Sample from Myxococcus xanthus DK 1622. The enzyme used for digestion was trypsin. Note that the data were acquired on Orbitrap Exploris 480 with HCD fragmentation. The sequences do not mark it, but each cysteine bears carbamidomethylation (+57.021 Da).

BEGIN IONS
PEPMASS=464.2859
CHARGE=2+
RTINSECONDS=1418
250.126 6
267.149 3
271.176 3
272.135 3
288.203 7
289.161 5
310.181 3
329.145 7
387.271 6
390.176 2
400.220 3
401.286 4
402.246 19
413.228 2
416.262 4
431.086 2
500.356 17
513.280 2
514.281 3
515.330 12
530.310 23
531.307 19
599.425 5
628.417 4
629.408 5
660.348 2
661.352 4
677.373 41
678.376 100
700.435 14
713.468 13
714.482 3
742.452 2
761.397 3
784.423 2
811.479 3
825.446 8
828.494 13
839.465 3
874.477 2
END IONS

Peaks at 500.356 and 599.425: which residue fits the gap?
The step is 99.069; valine (V) has residue mass 99.068 and matches it.

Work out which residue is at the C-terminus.
Arginine (R).

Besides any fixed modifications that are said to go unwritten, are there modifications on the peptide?
No modifications to list.

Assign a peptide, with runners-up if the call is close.
1) VDNVLVLR, probability 0.99

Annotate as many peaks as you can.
[(288.203, "y2"), (387.271, "y3"), (500.356, "y4"), (599.425, "y5"), (713.468, "y6"), (828.494, "y7"), (329.145, "b3"), (271.176, "y2-17")]
Probable co-eluting peptide: YKQGGINLLINR [z=3] - y2 289.161, y3 402.246, y4 515.330, y5 628.417, b7 761.397, b8 874.477